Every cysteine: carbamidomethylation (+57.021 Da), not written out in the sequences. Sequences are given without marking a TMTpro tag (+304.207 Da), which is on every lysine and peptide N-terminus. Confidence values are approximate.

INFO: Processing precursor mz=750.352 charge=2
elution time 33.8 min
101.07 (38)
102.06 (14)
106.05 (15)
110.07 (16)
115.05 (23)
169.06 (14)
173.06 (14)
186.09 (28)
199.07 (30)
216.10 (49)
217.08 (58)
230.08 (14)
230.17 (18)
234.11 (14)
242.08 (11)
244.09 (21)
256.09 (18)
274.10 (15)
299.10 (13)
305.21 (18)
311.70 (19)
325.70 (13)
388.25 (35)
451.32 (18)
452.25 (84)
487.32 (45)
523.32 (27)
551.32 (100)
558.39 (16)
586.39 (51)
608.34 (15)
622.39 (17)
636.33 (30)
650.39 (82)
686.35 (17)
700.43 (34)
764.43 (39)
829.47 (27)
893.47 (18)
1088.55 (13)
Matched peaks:
mz,ion
106.05,y1
234.11,y2
452.25,b1
551.32,b2
650.39,b3
764.43,b4
893.47,b5
216.10,y2-18
217.08,y2-17
274.10,y3-17
487.32,b2-64
586.39,b3-64
700.43,b4-64
829.47,b5-64
1088.55,b8-64
523.32,a2
622.39,a3
115.05,int GG
173.06,int DG
186.09,int GQ
230.08,int DGG
244.09,int NE
101.07,imm Q
102.06,imm E
305.21,cleaved tag
Shortlist:
1. M[+15.9949]VVNEGSDGGQS (confident, 99%)
Modifications: oxidation on M1
Chemical formula: C53[13C]7H99N15[15N]2O25S
Calculated mass: 1498.6894 Da
Backbone bonds with an ion: 7 of 11
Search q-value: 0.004
Source protein: Adenosine 5'-monophosphoramidase HINT1 (HINT1, P49773)
Residues: 96-107
Specificity: one end was not made by the enzyme
Residues the ladder does not order: G6-G10

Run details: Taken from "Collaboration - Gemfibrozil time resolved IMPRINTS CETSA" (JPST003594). Species: Homo sapiens. Conditions of this sample: strain: PC3; fraction: 18. Proteolytic enzyme: trypsin. These are HCD spectra acquired on Q Exactive.